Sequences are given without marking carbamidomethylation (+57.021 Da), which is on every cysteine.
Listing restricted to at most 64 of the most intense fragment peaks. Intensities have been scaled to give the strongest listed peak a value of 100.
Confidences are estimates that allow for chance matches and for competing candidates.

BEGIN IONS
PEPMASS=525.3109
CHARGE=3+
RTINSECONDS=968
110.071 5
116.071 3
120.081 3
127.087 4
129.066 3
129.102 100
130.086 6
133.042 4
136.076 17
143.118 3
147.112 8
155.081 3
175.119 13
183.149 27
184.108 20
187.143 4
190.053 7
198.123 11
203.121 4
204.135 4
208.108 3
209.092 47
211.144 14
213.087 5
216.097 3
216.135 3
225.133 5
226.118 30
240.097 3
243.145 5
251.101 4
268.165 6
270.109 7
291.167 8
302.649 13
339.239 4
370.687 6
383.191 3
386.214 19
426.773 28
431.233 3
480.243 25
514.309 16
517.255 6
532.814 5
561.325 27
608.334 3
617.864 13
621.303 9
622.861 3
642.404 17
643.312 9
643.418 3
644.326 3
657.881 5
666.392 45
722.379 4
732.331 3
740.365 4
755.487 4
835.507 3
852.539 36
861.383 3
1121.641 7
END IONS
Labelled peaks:
m/z 175.119: y1 +R
m/z 386.214: y3 +PN
m/z 514.309: y4 +K
m/z 642.404: y5 +K
m/z 755.487: y6 +L
m/z 852.539: y7 +P
m/z 426.773: y7²⁺
m/z 532.814: y9²⁺ +PD
m/z 1121.641: y10 +G
m/z 561.325: y10²⁺
m/z 617.864: y11²⁺ +L
m/z 666.392: y12²⁺ +P
m/z 243.145: b2 +NK
m/z 722.379: b7
m/z 835.507: y7-NH3
m/z 657.881: y12-NH3²⁺
m/z 225.133: b2-H2O
m/z 226.118: b2-NH3
m/z 268.165: internal-PLG
m/z 270.109: internal-GPD
m/z 339.239: internal-KPL
m/z 383.191: internal-LGPD
m/z 480.243: internal-PLGPD
Peptide: NKPLGPDPLKKPNR
Confidence: 99%
Modified residues: none | Calculated mass: 1572.9100 Da | Mass error: +0.5 ppm | Backbone bonds with an ion: 10 of 13 | From protein: Protein GPR107 (EmuJ_000139800, A0A087VZD9) | Residues: 200-213

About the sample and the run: The sample was taken from Echinococcus multilocularis. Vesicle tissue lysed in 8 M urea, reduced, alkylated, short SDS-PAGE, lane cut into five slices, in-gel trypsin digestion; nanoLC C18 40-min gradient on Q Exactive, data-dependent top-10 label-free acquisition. Conditions of this sample: material: metacestode vesicle tissue; method: nanoLC C18, Q Exactive, data-dependent label-free. Peptides were generated by digestion with trypsin. How were the ions fragmented? By HCD.